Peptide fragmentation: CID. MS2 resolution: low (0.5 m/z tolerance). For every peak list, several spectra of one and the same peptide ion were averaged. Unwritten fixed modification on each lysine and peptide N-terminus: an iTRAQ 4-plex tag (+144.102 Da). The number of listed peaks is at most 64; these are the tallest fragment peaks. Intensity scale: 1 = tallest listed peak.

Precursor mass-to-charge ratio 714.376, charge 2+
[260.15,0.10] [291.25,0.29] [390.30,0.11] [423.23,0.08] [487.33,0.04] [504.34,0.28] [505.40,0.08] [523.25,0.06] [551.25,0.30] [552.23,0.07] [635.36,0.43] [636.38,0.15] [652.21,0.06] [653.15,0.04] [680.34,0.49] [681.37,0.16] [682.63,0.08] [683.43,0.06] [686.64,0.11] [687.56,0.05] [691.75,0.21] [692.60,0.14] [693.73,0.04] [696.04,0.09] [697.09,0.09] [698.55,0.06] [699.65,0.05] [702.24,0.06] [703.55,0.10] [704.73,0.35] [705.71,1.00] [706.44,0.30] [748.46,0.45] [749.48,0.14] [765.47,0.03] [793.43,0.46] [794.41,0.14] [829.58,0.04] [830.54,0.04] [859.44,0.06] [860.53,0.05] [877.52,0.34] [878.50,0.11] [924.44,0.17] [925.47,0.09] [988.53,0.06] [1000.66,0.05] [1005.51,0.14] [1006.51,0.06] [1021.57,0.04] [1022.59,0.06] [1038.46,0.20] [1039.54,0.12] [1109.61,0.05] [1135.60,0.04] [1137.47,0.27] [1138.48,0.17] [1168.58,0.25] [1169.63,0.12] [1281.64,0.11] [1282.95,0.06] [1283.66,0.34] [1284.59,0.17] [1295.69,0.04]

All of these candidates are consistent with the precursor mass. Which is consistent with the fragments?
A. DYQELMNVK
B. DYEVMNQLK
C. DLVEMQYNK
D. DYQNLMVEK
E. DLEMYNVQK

The answer is A, DYQELMNVK.

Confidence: 99%
Peak labels: 291.25 is y1 | 390.30 is y2 | 504.34 is y3 | 635.36 is y4 | 748.46 is y5 | 877.52 is y6 | 1005.51 is y7 | 1168.58 is y8 | 260.15 is b1 | 423.23 is b2 | 551.25 is b3 | 680.34 is b4 | 793.43 is b5 | 924.44 is b6 | 1038.46 is b7 | 1137.47 is b8 | 487.33 is y3-NH3 | 859.44 is y6-H2O | 988.53 is y7-NH3 | 1021.57 is b7-NH3 | 523.25 is a3 | 765.47 is a5 | 1109.61 is a8 | 705.71 is p-H2O 2+ | 505.40 is y3 iso1 | 552.23 is b3 iso1 | 636.38 is y4 iso1 | 681.37 is b4 iso1 | 749.48 is y5 iso1 | 794.41 is b5 iso1 | 878.50 is y6 iso1 | 925.47 is b6 iso1 | 1006.51 is y7 iso1 | 1039.54 is b7 iso1 | 1138.48 is b8 iso1 | 1169.63 is y8 iso1